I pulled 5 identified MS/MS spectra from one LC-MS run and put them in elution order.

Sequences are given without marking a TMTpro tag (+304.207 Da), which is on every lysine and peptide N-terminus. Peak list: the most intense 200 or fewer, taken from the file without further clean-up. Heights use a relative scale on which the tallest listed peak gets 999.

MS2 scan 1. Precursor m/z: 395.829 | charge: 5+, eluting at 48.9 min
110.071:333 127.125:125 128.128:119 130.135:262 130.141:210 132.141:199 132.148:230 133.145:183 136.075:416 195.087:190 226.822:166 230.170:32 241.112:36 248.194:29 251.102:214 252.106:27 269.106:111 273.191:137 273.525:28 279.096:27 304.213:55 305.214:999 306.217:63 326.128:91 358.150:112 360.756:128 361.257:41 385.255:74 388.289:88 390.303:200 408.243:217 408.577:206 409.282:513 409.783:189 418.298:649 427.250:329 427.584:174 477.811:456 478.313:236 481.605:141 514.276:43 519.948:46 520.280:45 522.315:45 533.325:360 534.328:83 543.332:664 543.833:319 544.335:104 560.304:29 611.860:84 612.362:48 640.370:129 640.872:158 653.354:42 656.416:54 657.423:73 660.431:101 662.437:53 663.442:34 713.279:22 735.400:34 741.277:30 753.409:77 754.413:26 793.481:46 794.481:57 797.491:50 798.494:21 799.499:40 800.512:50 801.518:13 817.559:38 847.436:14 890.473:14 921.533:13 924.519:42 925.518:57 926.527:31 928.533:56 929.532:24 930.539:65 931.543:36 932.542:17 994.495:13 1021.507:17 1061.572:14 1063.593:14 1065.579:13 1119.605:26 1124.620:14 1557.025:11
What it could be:
1) LDYGHMHPIRK (high, 99%)
Chemical formula: C77[13C]14H145N21[15N]4O21S
Theoretical neutral mass: 1974.1119 Da
Organism: Bdellovibrio bacteriovorus
Residues whose order the peaks leave open: R10-K11
Peak identities: 110.071 -> imm. H | 127.125 -> reporter ion | 128.128 -> reporter ion | 130.135 -> reporter ion | 130.141 -> reporter ion | 132.141 -> reporter ion | 132.148 -> reporter ion | 133.145 -> reporter ion | 136.075 -> imm. Y | 195.087 -> int GH | 241.112 -> int HM-CO | 251.102 -> int DY-CO | 252.106 -> int DY-CO isotope | 269.106 -> int HM | 273.191 -> y4+++ | 273.525 -> y4+++ isotope | 279.096 -> int DY | 304.213 -> y2++ | 305.214 -> tag ion | 306.217 -> tag ion isotope | 326.128 -> int GHM | 358.150 -> int YGH | 360.756 -> y3++ | 361.257 -> y3++ isotope | 390.303 -> a1 | 408.243 -> y7+++ | 408.577 -> y7+++ isotope | 409.282 -> y4++ | 409.783 -> y4++ isotope | 418.298 -> b1 | 427.250 -> y8+++ | 427.584 -> y8+++ isotope | 477.811 -> y5++ | 478.313 -> y5++ isotope | 481.605 -> y9+++ | 519.948 -> y10+++ | 520.280 -> y10+++ isotope | 533.325 -> b2 | 534.328 -> b2 isotope | 543.332 -> y6++ | 543.833 -> y6++ isotope | 544.335 -> y6++ 2nd isotope | 611.860 -> y7++ | 612.362 -> y7++ isotope | 640.370 -> y8++ | 640.872 -> y8++ isotope | 735.400 -> b4-H2O | 753.409 -> b4 | 754.413 -> b4 isotope | 817.559 -> y4 | 890.473 -> b5 | 1021.507 -> b6

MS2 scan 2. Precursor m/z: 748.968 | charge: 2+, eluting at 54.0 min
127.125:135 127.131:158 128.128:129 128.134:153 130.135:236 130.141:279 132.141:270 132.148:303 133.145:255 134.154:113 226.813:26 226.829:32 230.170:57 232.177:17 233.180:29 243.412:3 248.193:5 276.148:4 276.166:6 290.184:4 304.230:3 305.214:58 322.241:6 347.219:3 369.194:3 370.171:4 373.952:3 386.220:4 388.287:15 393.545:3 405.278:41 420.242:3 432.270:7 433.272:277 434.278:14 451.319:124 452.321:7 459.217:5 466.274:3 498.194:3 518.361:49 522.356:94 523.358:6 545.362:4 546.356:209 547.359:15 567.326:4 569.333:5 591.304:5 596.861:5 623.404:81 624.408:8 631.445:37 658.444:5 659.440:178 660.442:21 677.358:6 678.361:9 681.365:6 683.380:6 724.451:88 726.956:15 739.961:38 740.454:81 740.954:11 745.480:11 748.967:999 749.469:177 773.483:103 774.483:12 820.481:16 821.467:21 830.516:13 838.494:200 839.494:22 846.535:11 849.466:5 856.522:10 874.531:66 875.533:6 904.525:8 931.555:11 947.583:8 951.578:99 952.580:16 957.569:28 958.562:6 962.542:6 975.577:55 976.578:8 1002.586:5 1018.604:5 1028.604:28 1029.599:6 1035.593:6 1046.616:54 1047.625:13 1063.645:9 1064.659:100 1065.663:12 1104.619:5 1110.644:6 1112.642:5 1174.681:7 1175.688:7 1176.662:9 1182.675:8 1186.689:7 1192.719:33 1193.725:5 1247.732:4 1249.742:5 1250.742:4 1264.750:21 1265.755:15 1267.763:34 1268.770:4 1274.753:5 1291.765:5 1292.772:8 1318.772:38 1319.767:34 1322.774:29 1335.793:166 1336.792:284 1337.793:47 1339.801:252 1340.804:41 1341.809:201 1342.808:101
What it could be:
1) QLINTTAK (high, 99%)
Chemical formula: C54[13C]14H119N13[15N]4O19
Theoretical neutral mass: 1495.9219 Da
Organism: Bdellovibrio bacteriovorus
Residues whose order the peaks leave open: none
Peak identities: 127.125 -> reporter ion | 127.131 -> reporter ion | 128.128 -> reporter ion | 128.134 -> reporter ion | 130.135 -> reporter ion | 130.141 -> reporter ion | 132.141 -> reporter ion | 132.148 -> reporter ion | 133.145 -> reporter ion | 134.154 -> reporter ion | 305.214 -> tag ion | 405.278 -> a1 | 433.272 -> b1 | 434.278 -> b1 isotope | 451.319 -> y1 | 452.321 -> y1 isotope | 518.361 -> a2 | 522.356 -> y2 | 523.358 -> y2 isotope | 546.356 -> b2 | 547.359 -> b2 isotope | 623.404 -> y3 | 624.408 -> y3 isotope | 631.445 -> a3 | 659.440 -> b3 | 660.442 -> b3 isotope | 724.451 -> y4 | 739.961 -> p-H2O++ | 740.454 -> p-NH3++ | 740.954 -> p-NH3++ isotope | 748.967 -> p++ | 749.469 -> p++ isotope | 773.483 -> b4 | 774.483 -> b4 isotope | 820.481 -> y5-H2O | 821.467 -> y5-NH3 | 838.494 -> y5 | 839.494 -> y5 isotope | 846.535 -> a5 | 856.522 -> b5-H2O | 874.531 -> b5 | 875.533 -> b5 isotope | 947.583 -> a6 | 951.578 -> y6 | 952.580 -> y6 isotope | 957.569 -> b6-H2O | 975.577 -> b6 | 976.578 -> b6 isotope | 1028.604 -> b7-H2O | 1029.599 -> b7-H2O isotope | 1046.616 -> b7 | 1047.625 -> b7 isotope | 1064.659 -> y7 | 1065.663 -> y7 isotope

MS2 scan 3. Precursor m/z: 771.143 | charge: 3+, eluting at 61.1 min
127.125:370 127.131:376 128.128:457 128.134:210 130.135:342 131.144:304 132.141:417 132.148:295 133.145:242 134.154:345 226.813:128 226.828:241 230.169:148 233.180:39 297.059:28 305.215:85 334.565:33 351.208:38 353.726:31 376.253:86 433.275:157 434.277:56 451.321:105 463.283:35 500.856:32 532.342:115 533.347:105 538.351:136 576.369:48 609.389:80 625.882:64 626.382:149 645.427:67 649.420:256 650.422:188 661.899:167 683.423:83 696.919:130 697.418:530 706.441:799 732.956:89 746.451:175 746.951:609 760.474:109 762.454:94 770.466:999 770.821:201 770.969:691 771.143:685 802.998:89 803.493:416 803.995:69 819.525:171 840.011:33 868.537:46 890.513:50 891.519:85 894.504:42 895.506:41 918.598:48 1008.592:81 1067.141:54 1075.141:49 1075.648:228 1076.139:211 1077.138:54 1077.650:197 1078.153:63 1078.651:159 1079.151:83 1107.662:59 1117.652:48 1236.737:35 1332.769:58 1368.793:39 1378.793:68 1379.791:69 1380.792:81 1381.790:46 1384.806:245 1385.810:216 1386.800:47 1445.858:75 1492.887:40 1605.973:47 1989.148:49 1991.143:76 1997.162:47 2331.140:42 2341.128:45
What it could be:
1) ASLGKGEAAVLPASK (high, 99%)
Chemical formula: C85[13C]21H182N20[15N]6O29
Theoretical neutral mass: 2310.4093 Da
Organism: Bdellovibrio bacteriovorus
Residues whose order the peaks leave open: K5-E7
Peak identities: 127.125 -> reporter ion | 127.131 -> reporter ion | 128.128 -> reporter ion | 128.134 -> reporter ion | 130.135 -> reporter ion | 131.144 -> reporter ion | 132.141 -> reporter ion | 132.148 -> reporter ion | 133.145 -> reporter ion | 134.154 -> reporter ion | 305.215 -> tag ion | 353.726 -> y4++ | 376.253 -> b1 | 451.321 -> y1 | 463.283 -> b2 | 538.351 -> y2 | 576.369 -> b3 | 609.389 -> y3 | 626.382 -> b7++ | 661.899 -> b8++ | 697.418 -> b9++ | 706.441 -> y4 | 746.951 -> b10++ | 771.143 -> p+++ | 803.493 -> b11++ | 803.995 -> b11++ isotope | 819.525 -> y5 | 840.011 -> y11++ | 868.537 -> y12++ | 918.598 -> y6 | 1492.887 -> b10 | 1605.973 -> b11
Looks chimeric with: QVLNMPTK, charge 2, m/z 769.96; its peaks: 532.342 -> b2 | 645.427 -> b3 | 649.420 -> y3 | 890.513 -> b5 | 894.504 -> y5

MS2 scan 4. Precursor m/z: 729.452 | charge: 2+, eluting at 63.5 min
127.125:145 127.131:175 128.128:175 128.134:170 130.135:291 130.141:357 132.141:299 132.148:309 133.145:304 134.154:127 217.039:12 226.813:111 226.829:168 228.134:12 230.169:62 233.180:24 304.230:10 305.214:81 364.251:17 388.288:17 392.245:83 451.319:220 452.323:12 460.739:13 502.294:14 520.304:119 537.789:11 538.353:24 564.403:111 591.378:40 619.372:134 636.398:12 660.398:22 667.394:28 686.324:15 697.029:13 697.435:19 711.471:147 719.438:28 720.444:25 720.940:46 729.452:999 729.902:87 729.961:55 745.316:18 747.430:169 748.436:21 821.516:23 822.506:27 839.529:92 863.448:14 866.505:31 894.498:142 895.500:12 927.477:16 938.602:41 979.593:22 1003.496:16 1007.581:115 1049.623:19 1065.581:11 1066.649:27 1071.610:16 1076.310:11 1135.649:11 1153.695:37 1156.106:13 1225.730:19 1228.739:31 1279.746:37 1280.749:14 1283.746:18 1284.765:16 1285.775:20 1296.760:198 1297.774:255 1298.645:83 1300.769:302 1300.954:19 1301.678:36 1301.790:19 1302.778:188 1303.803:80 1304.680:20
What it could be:
1) SQVQFLK (high, 99%)
Chemical formula: C55[13C]14H114N12[15N]4O17
Theoretical neutral mass: 1456.8899 Da
Organism: Bdellovibrio bacteriovorus
Residues whose order the peaks leave open: none
Peak identities: 127.125 -> reporter ion | 127.131 -> reporter ion | 128.128 -> reporter ion | 128.134 -> reporter ion | 130.135 -> reporter ion | 130.141 -> reporter ion | 132.141 -> reporter ion | 132.148 -> reporter ion | 133.145 -> reporter ion | 134.154 -> reporter ion | 228.134 -> int QV | 305.214 -> tag ion | 364.251 -> a1 | 392.245 -> b1 | 451.319 -> y1 | 452.323 -> y1 isotope | 502.294 -> b2-H2O | 520.304 -> b2 | 564.403 -> y2 | 591.378 -> a3 | 619.372 -> b3 | 711.471 -> y3 | 719.438 -> a4 | 720.444 -> a4 isotope | 720.940 -> p-NH3++ | 729.452 -> p++ | 747.430 -> b4 | 748.436 -> b4 isotope | 821.516 -> y4-H2O | 822.506 -> y4-NH3 | 839.529 -> y4 | 866.505 -> a5 | 894.498 -> b5 | 895.500 -> b5 isotope | 938.602 -> y5 | 979.593 -> a6 | 1007.581 -> b6 | 1049.623 -> y6-NH3 | 1066.649 -> y6

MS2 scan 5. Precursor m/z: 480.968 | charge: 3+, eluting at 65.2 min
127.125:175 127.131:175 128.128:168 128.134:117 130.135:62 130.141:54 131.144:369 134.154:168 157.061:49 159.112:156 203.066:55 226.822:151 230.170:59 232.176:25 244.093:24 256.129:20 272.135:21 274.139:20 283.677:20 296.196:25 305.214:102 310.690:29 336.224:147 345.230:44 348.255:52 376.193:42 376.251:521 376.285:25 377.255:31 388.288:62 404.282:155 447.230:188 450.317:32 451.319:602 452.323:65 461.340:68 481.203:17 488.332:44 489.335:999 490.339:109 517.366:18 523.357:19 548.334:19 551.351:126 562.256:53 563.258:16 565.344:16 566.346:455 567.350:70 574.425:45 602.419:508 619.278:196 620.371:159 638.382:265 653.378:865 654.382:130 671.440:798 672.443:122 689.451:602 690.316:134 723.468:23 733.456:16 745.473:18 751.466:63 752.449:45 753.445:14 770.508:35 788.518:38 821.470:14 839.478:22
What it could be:
1) ALLSVSDK (high, 99%)
Chemical formula: C52[13C]14H115N11[15N]4O19
Theoretical neutral mass: 1439.8845 Da
Organism: Bdellovibrio bacteriovorus
Residues whose order the peaks leave open: none
Peak identities: 127.125 -> reporter ion | 127.131 -> reporter ion | 128.128 -> reporter ion | 128.134 -> reporter ion | 130.135 -> reporter ion | 130.141 -> reporter ion | 131.144 -> reporter ion | 134.154 -> reporter ion | 203.066 -> int SD | 256.129 -> int SVS-H2O | 274.139 -> int SVS | 283.677 -> y2++ | 305.214 -> tag ion | 348.255 -> a1 | 376.251 -> b1 | 377.255 -> b1 isotope | 451.319 -> y1 | 452.323 -> y1 isotope | 461.340 -> a2 | 489.335 -> b2 | 490.339 -> b2 isotope | 548.334 -> y2-H2O | 566.346 -> y2 | 567.350 -> y2 isotope | 574.425 -> a3 | 602.419 -> b3 | 653.378 -> y3 | 654.382 -> y3 isotope | 671.440 -> b4-H2O | 672.443 -> b4-H2O isotope | 689.451 -> b4 | 752.449 -> y4 | 770.508 -> b5-H2O | 788.518 -> b5 | 821.470 -> y5-H2O | 839.478 -> y5

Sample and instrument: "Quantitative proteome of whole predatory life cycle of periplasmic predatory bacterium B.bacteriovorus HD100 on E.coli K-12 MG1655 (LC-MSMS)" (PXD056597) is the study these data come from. Derived from Bdellovibrio bacteriovorus HD100. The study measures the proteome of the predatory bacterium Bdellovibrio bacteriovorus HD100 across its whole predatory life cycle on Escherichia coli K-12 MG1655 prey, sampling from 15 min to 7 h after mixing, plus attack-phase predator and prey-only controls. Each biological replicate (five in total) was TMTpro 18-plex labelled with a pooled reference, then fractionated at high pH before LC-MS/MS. The sample: strain: HD100 and K-12 MG1655; material: cell pellet; genotype: wild type; medium: Ca/HEPES buffer. Cleaved with trypsin. Mass spectrometer used: Orbitrap Fusion Lumos.